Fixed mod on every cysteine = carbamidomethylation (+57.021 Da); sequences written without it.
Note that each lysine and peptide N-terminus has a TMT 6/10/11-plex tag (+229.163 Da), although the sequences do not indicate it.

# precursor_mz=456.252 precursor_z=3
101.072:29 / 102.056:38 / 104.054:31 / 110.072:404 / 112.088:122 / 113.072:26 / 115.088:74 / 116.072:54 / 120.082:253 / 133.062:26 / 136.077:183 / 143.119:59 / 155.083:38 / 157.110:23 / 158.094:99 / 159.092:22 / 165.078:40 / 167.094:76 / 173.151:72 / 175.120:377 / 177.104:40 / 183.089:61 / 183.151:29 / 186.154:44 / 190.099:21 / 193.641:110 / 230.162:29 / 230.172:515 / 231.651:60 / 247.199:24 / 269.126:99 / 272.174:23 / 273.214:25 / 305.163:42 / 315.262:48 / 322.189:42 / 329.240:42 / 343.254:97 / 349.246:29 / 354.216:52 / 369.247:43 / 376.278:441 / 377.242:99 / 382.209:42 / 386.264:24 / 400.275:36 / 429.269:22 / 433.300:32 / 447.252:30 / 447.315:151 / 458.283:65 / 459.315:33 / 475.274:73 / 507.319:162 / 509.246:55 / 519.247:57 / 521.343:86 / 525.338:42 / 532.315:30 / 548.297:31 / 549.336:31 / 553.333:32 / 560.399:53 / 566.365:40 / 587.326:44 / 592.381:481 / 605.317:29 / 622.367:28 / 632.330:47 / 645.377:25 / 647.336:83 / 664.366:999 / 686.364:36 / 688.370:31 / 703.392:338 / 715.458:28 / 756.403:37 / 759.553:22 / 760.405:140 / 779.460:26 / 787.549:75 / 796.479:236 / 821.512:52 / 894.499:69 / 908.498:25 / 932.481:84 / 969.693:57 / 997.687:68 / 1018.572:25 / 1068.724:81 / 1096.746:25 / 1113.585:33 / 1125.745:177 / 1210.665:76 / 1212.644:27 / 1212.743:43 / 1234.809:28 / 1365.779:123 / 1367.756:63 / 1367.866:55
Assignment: RYDPGNLFR
Confidence in the match: 99%
PTMs: only the fixed ones; Theoretical neutral mass: 1365.7356 Da; Intensity explained: 40%; Backbone bonds with an ion: 6 of 8; From protein: FAD-binding oxidoreductase (H16_A0996, Q0KCY2); Protein positions: 445-453; Species: Cupriavidus necator
Annotated peaks:
| m/z | ion |
|---|---|
| 664.37 | b3 |
| 230.17 | cleaved tag |
| 175.12 | y1 |
| 703.39 | y6 |
| 120.08 | immonium F |
| 136.08 | immonium Y |
| 112.09 | immonium R-NH3 |
| 193.64 | b1++ |
| 158.09 | y1-NH3 |
| 269.13 | int PGN |
| 521.34 | a2 |
| 932.48 | b6 |
| 647.34 | b3-NH3 |
| 305.16 | y2-NH3 |
| 382.21 | int PGNL |
| 322.19 | y2 |
| 686.36 | y6-NH3 |
| 549.34 | b2 |
| 532.32 | b2-NH3 |
| 157.11 | y1-H2O |

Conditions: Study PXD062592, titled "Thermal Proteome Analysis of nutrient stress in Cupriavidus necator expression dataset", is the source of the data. Sample from Cupriavidus necator H16. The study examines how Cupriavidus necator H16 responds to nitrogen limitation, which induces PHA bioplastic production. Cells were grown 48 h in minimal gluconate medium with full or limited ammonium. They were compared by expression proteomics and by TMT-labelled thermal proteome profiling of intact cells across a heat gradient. Sample conditions: strain: H16; material: cells. Enzyme: trypsin. These spectra were measured on Q Exactive. Note that fragments of known charge are reported as if singly charged.